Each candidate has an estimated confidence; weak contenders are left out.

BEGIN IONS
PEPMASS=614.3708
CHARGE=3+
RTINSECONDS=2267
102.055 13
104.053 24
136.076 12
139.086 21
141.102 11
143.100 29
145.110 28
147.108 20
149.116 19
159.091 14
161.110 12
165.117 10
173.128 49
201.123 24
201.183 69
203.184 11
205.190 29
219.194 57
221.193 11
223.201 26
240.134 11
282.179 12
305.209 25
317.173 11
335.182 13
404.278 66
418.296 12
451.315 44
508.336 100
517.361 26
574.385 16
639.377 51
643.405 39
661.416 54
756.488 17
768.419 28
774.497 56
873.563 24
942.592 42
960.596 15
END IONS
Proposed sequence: [iTRAQ8plex]-VLGSLVSLEMGK[iTRAQ8plex] (confident, 99%)
Mass error: -2.6 ppm
Share of listed intensity explained: 62%
Bond coverage: 11 of 11
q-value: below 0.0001
From protein: aldehyde dehydrogenase (NAD(+)) (A0A3Q1GXP3)
Protein positions: 106-117
Stretches of unproven order: none
Ion assignments: 508.336 [y2] | 404.278 [b1] | 774.497 [b5] | 661.416 [b4] | 639.377 [y3] | 173.128 [int SL-CO] | 451.315 [y1] | 942.592 [b7-H2O] | 643.405 [b4-H2O] | 768.419 [y4] | 517.361 [b2] | 305.209 [whole tag] | 104.053 [immonium M] | 873.563 [b6] | 201.123 [int SL] | 756.488 [b5-H2O] | 574.385 [b3] | 960.596 [b7] | 102.055 [immonium E]

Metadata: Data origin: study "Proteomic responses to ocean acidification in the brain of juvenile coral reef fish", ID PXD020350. The sample was taken from Acanthochromis polyacanthus. Recorded for this sample: material: whole brain; time: juvenile, 5 weeks old; extract: protein, tryptic peptides, SCX fractionated; mixed channels: control and elevated CO2 (short-term, long-term, inter-generational) for sensitive and tolerant parental phenotypes. Cleaved with trypsin. Measured on Q Exactive HF.